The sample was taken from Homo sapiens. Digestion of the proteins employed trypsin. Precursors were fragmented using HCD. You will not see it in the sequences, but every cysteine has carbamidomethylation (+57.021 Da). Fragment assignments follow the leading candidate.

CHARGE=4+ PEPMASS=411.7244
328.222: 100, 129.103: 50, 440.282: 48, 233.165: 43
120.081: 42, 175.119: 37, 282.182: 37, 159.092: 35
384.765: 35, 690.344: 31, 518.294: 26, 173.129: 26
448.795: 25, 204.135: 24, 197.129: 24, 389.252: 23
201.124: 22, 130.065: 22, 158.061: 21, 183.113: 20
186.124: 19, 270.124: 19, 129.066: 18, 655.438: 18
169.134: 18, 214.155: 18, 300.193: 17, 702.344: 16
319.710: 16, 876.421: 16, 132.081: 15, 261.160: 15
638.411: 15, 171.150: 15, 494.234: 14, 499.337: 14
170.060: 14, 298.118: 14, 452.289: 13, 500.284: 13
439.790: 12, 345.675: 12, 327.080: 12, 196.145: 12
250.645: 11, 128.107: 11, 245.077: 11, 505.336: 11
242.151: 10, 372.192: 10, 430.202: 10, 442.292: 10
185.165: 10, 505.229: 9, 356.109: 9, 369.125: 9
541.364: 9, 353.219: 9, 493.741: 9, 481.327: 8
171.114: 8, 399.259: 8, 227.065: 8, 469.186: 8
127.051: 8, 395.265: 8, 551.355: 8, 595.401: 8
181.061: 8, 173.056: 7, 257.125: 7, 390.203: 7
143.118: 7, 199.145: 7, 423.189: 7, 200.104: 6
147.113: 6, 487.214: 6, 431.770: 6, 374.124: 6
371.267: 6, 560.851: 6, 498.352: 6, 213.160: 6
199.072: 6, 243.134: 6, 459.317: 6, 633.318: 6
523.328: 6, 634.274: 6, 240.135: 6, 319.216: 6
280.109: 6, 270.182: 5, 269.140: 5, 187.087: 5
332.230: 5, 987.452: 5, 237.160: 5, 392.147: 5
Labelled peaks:
| m/z | ion |
|---|---|
| 147.113 | y(1) +K |
| 204.135 | y(2) +G |
| 332.230 | y(3) +K |
| 389.252 | y(4) +G |
| 518.294 | y(5) +E |
| 633.318 | y(6) +D |
| 690.344 | y(7) +G |
| 345.675 | y(7) 2+ |
| 876.421 | y(8) +W |
| 201.124 | b(2) +VT |
| 300.193 | b(3) +V |
| 399.259 | b(4) +V |
| 129.103 | y(1)-H2O |
| 186.124 | y(2)-H2O |
| 500.284 | y(5)-H2O |
| 250.645 | y(5)-H2O 2+ |
| 430.202 | y(8)-NH3 2+ |
| 987.452 | y(9)-NH3 |
| 493.741 | y(9)-H2O 2+ |
| 494.234 | y(9)-NH3 2+ |
| 183.113 | b(2)-H2O |
| 282.182 | b(3)-H2O |
| 551.355 | b(6)-H2O |
| 173.129 | a(2) |
| 371.267 | a(4) |
| 242.151 | internal LGA |
| 257.125 | internal GAQ |
| 270.182 | internal VLG |
| 159.092 | immonium W |
Top candidate: VTVVLGAQWGDEGKGK
Confidence: 99%
PTMs: none | Molecular formula: C73H118N20O23 | Calculated monoisotopic mass: 1642.8679 Da | Mass error: +0.4 ppm | Matched intensity: 33% | Bond coverage: 11 of 15 | Residues whose order the peaks leave open: V1-T2, L5-Q8